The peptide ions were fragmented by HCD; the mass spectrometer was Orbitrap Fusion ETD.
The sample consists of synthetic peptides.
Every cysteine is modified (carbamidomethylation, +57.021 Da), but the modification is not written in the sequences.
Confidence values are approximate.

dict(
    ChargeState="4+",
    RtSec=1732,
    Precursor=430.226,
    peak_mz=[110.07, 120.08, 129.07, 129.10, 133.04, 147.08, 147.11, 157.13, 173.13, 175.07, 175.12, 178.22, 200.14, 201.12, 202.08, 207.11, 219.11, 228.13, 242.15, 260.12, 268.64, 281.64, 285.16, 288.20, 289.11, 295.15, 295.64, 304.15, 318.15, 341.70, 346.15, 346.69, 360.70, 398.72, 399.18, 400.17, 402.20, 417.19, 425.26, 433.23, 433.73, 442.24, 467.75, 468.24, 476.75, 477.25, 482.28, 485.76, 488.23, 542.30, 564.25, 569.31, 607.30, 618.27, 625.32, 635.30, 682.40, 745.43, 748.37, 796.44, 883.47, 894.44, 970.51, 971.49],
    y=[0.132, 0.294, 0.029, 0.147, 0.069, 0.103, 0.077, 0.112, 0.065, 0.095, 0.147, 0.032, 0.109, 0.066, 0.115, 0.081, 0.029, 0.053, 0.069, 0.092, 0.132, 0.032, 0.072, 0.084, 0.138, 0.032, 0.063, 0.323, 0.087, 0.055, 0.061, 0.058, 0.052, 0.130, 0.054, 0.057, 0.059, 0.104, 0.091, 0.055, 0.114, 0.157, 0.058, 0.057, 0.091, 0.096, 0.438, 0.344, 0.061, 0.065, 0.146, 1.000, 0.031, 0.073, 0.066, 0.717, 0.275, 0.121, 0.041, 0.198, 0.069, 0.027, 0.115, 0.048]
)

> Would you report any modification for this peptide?
No modifications to list.

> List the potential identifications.
1. CGKAFAISSNLSGHLR - 99%

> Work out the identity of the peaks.
y1 175.12
y2 288.20
y3 425.26
y4 482.28
y5 569.31
y5^2 285.16
y6 682.40
y6^2 341.70
y6^3 228.13
y7 796.44
y7^2 398.72
y8 883.47
y8^2 442.24
y9 970.51
y9^2 485.76
y10^2 542.30
b3 346.15
b4 417.19
b5 564.25
b6 635.30
b6^2 318.15
b7 748.37
y8-H2O^2 433.23
y8-NH3^2 433.73
y9-H2O^2 476.75
y9-NH3^2 477.25
b4-H2O 399.18
b4-NH3 400.17
b6-NH3 618.27
a1 133.04
a6 607.30
int(SS-CO) 147.08
int(IS-CO) 173.13
int(SS) 175.07
int(KA) 200.14
int(IS) 201.12
int(SN) 202.08
int(AF) 219.11
int(SSN) 289.11
int(ISSN) 402.20
Imm-H 110.07
Imm-F 120.08

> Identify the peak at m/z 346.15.
The ion b3 gives the peak at m/z 346.15; it corresponds to the first 3 residues (CGK), charge 1+.

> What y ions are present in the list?
y1, y2, y3, y4, y5, y6, y7, y8, y9 and y10.